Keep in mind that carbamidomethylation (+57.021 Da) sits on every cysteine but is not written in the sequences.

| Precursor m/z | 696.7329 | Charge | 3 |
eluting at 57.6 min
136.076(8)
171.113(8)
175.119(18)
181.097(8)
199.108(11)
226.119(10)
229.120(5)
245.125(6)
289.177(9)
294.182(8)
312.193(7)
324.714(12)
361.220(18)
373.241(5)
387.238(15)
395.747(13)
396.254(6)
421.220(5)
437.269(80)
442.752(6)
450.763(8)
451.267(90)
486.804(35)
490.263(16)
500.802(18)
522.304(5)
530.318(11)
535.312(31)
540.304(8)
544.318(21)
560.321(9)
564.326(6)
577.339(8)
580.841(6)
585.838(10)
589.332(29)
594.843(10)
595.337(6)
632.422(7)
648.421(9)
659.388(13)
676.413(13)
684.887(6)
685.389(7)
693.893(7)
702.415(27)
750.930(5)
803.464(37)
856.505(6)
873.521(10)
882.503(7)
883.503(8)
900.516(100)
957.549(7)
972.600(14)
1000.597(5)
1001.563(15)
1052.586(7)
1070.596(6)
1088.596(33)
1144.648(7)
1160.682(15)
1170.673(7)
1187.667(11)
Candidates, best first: {"YTRK[Dimethyl]VPQVSTPTLVEVSR": "90%"}
Elemental formula: C93H158N26O28
Calculated monoisotopic mass: 2087.1739 Da
Precursor mass error: +1.4 ppm
Intensity explained: 74%
Protein: Albumin (ALB, P02769)
Taxon: Bos taurus
Precursor neutral mass: 2087.177 Da
Order not fixed by the main ion series: Y1-R3, V16-S17
Peak assignments: y8 at 900.516, b7++ at 451.267, y7 at 803.464, y10 at 1088.596, b9-H2O++ at 535.312, y5 at 589.332, y6 at 702.415, b9++ at 544.318, y3 at 361.220, b8++ at 500.802, y1 at 175.119, y4 at 490.263, b6++ at 387.238, y9 at 1001.563, a8 at 972.600, b5-NH3 at 659.388, b5 at 676.413, y11 at 1187.667, int(TP) at 199.108, b10++ at 594.843, int(PQ) at 226.119, b10-H2O++ at 585.838, a5 at 648.421, b4-NH3 at 560.321, b4++ at 289.177, int(TP-H2O) at 181.097, int(PTL-H2O) at 294.182, y8++ at 450.763, int(TP-CO) at 171.113, y8-H2O iso1 at 883.503, int(PTLVE) at 540.304, imm Y at 136.076, y8-H2O at 882.503, y6-NH3 at 685.389, int(PTL) at 312.193, b12++ at 693.893, b17++ at 957.549, b10-H2O at 1170.673, b7-NH3++ at 442.752, b12-H2O++ at 684.887, y2-NH3 at 245.125, b9-NH3 at 1070.596, b8 at 1000.597, b3 at 421.220, int(VE) at 229.120

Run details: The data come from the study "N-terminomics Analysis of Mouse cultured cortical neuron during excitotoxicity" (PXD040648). Organism: Mus musculus. Recorded for this sample: strain: C57BL/6; material: primary cortical neurons (embryonic, 7 days in vitro); medium: neurobasal medium with B27; extract: N-terminal peptide enrichment (TAILS); fraction: fraction 2. Protein digestion was performed with trypsin. Recorded with HCD fragmentation (instrument: LTQ Orbitrap).